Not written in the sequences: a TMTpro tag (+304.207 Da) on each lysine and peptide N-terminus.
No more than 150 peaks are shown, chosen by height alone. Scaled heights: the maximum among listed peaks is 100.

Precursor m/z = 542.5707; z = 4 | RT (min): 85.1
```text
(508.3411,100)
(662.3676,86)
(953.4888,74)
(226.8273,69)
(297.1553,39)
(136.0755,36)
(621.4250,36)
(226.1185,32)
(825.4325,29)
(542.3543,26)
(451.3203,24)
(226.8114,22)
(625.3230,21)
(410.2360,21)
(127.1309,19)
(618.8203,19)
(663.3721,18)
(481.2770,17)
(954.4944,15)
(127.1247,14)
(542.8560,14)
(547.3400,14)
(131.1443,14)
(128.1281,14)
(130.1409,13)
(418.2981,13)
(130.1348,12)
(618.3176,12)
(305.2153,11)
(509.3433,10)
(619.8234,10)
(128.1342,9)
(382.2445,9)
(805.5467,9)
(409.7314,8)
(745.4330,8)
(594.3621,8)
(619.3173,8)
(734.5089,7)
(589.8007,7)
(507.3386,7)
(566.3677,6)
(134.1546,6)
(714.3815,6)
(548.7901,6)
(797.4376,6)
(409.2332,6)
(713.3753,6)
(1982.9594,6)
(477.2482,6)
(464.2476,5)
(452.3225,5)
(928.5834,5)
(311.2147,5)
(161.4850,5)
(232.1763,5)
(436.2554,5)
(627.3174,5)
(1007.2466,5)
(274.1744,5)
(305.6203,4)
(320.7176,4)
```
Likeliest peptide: IEDYQPQALAILGK
Assignment confidence: 99%
Modifications: only the fixed ones
Precursor error: -0.4 ppm
Share of listed intensity explained: 69%
Backbone bonds with an ion: 10 of 13
Measured neutral mass: 2166.254 Da
Stretches of unproven order: P6-L9
Ion assignments: y1 at 451.3203 | y2 at 508.3411 | y3 at 621.4250 | y3^2+ at 311.2147 | y4 at 734.5089 | y5 at 805.5467 | b1 at 418.2981 | b2 at 547.3400 | b3 at 662.3676 | b4 at 825.4325 | b5 at 953.4888 | a4 at 797.4376 | internal-QP at 226.1185 | internal-PQA at 297.1553 | internal-PQAL at 410.2360 | internal-PQALA at 481.2770 | internal-PQALAI at 594.3621 | imm Y at 136.0755 | whole tag at 305.2153 | reporter ion at 127.1247 | reporter ion at 127.1309 | reporter ion at 128.1281 | reporter ion at 128.1342 | reporter ion at 130.1348 | reporter ion at 130.1409 | reporter ion at 131.1443 | reporter ion at 134.1546 | y1 iso1 at 452.3225 | y2 iso1 at 509.3433 | b3 iso1 at 663.3721 | b5 iso1 at 954.4944

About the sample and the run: For digestion, trypsin was used. Data were collected on Orbitrap Fusion Lumos.